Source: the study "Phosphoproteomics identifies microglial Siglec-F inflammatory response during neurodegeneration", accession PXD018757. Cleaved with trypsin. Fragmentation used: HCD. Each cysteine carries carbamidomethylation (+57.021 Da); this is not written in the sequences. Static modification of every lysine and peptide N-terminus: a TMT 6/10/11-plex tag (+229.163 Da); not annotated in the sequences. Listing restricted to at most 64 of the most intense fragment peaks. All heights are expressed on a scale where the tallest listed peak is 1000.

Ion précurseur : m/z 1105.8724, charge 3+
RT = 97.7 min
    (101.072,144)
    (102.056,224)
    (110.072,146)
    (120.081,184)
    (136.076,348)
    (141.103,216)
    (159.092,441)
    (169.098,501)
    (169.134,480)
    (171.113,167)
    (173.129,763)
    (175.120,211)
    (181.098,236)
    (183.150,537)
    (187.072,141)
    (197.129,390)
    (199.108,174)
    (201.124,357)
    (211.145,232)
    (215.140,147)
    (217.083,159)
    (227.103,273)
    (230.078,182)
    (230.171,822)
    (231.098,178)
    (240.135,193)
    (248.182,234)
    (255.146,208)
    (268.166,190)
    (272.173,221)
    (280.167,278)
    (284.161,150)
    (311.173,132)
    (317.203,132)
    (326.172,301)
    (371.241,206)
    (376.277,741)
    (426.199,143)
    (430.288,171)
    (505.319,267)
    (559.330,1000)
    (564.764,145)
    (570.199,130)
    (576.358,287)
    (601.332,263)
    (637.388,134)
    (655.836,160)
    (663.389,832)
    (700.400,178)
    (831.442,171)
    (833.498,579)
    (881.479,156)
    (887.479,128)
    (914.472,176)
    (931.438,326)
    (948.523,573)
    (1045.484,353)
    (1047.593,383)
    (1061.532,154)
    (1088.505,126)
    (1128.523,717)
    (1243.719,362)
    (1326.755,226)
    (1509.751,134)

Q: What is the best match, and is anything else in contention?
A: SLEPCDNT(ph)PIIDNIT(ph)PVVDGISAEK
P(correct): 99%

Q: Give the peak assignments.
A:
559.330: b3
663.389: y4
230.171: tag ion
376.277: y1
1128.523: b8-H3PO4
833.498: y6
948.523: y7
1047.593: y8
1243.719: y10
1045.484: b7
931.438: b6
576.358: y3
280.167: y3-NH3++
505.319: y2
1326.755: y11-H3PO4
102.056: E immonium
430.288: b2
317.203: b1